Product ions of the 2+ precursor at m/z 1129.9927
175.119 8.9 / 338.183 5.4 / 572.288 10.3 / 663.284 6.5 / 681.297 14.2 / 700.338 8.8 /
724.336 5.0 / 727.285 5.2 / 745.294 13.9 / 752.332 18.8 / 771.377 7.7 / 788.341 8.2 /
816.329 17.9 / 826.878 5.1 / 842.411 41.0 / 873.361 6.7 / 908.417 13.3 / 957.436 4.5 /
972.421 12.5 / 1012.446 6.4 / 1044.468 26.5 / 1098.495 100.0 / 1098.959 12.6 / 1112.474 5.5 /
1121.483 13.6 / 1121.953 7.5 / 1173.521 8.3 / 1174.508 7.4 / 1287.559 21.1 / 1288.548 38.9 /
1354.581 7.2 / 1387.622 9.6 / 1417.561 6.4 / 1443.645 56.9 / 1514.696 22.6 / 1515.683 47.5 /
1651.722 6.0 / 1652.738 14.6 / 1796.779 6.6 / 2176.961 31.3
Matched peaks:
y1 +R: 175.119
y2 +Y: 338.183
y4 +SF: 572.288
y5 +Q: 700.338
y6 +A: 771.377
y7 +A: 842.411
y8 +D: 957.436
y9 +S: 1044.468
y10 +E: 1173.521
y11 +N: 1287.559
y13 +GV: 1443.645
y14 +A: 1514.696
y15 +H: 1651.722
b8: 745.294
b9 +A: 816.329
b10 +G: 873.361
b11 +V: 972.421
b15: 1417.561
b8-CH4SO: 681.297
b8-H2O: 727.285
b9-CH4SO: 752.332
b11-CH4SO: 908.417
precursor-NH3(2+): 1121.483
What it could be:
1. ATSGM[+15.9949]GSHAGVNESDAAQSFYR: very high
Theoretical neutral mass: 2257.9658 Da; Precursor mass error: +2.2 ppm; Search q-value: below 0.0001; From protein: Nucleoporin NSP1 (SMACR_00627, A0A8S8ZWC7); Residues: 652-673; Neutral mass: 2257.971 Da

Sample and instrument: Species: Sordaria macrospora. The sample: strain: R19027 (wild type); genotype: wild type; genome: PRJNA391581; material: mycelium; time: 7 days; medium: BMM liquid medium; method: trypsin digestion, pH 8. The protease used was trypsin.